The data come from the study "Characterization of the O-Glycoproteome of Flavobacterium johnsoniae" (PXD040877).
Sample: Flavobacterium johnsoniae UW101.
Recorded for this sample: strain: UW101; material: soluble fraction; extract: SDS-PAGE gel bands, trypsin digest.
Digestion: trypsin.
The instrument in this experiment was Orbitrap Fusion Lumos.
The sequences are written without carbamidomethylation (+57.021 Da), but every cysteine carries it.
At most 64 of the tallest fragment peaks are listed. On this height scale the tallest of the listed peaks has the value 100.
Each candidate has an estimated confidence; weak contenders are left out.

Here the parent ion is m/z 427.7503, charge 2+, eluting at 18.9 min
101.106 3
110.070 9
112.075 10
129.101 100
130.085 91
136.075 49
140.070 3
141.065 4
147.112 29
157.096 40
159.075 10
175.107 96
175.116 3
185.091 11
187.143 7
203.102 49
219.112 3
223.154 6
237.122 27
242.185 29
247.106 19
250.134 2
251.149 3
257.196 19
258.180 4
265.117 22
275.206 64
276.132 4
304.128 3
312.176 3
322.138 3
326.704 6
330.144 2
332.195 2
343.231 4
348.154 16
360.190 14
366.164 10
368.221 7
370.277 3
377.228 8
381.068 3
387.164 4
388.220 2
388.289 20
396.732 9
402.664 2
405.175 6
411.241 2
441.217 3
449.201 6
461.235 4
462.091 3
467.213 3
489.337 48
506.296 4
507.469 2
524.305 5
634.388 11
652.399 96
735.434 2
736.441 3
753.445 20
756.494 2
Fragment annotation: y1 147.112; y2 275.206; y3 388.289; y4 489.337; y5 652.399; y5(2+) 326.704; y6 753.445; y6(2+) 377.228; b2 203.102; b3 366.164; b4 467.213; y1-H2O 129.101; y1-NH3 130.085; y2-H2O 257.196; y2-NH3 258.180; y3-H2O 370.277; y5-H2O 634.388; y6-H2O 735.434; y6-H2O(2+) 368.221; b2-H2O 185.091; b3-H2O 348.154; b4-H2O 449.201; a2 175.107; internal-TY-CO 237.122; internal-IK 242.185; internal-TY-H2O 247.106; internal-TY 265.117; internal-TIK 343.231; internal-YTIK 506.296; immonium K 101.106; immonium Y 136.075
Plausible peptides:
  TTYTIKK 99%
Formula: C39H67N9O12
Mass error: -5.7 ppm
Explained intensity: 83%
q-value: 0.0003
Source protein: Transcriptional regulator, Crp/Fnr family (Fjoh_2535, A5FGV8)
Location: 31-37
Order not shown by the fragments: none